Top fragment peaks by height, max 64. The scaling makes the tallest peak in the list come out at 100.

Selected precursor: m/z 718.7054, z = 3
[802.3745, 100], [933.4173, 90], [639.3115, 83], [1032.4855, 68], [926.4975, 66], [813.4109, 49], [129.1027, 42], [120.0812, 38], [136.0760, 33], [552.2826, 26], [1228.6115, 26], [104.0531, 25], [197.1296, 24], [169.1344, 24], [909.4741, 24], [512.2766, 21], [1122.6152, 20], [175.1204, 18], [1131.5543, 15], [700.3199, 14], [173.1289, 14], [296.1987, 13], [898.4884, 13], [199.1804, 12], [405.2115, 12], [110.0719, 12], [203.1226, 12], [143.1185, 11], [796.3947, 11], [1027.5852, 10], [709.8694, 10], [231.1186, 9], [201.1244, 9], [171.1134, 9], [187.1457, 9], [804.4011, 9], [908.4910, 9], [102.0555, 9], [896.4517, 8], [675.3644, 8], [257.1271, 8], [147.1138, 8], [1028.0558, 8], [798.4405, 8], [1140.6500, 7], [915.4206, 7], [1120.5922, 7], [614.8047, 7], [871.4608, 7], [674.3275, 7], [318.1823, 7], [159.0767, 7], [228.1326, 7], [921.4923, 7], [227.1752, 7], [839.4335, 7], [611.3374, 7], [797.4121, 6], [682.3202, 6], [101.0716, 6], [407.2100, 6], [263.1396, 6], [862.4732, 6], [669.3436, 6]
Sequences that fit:
- LIQQNTDLPVVMYSFTER [secure]
Chemical formula: C96H152N24O30S
Theoretical neutral mass: 2153.0827 Da
Bonds covered: 11 of 17
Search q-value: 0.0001
Source protein: 2-hydroxyglutaryl-CoA dehydratase (Component A) related protein (MMP0608, Q6LZL6)
Protein's organism: Methanococcus maripaludis
Precursor neutral mass: 2153.094 Da
Residues the ladder does not order: Q3-D7, T16-E17
Assignments:
101.07 immonium Q
102.06 immonium E
104.05 immonium M
120.08 immonium F
136.08 immonium Y
169.13 int. PV-CO
175.12 y1
197.13 int. PV
199.18 a2
203.12 int. VM-CO
227.18 b2
231.12 int. VM
257.13 int. QQ
296.20 int. PVV
405.21 y3
552.28 y4
614.80 y10^2
639.31 y5
796.39 b7-NH3
802.37 y6
813.41 b7
908.49 b8-H2O
909.47 b8-NH3
926.50 b8
933.42 y7
1032.49 y8
1122.62 b10
1131.55 y9
1228.61 y10

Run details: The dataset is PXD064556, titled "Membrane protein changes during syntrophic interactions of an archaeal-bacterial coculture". Organisms in this study: Nitratidesulfovibrio vulgaris str. Hildenborough and Methanococcus maripaludis S2. Experimental condition: treatment: monoculture; material: whole cells; medium: CCMA medium, anaerobic, 37 °C; time: stationary phase. The digest was prepared with trypsin. Fragment spectra were generated by HCD and measured on Orbitrap Exploris 480.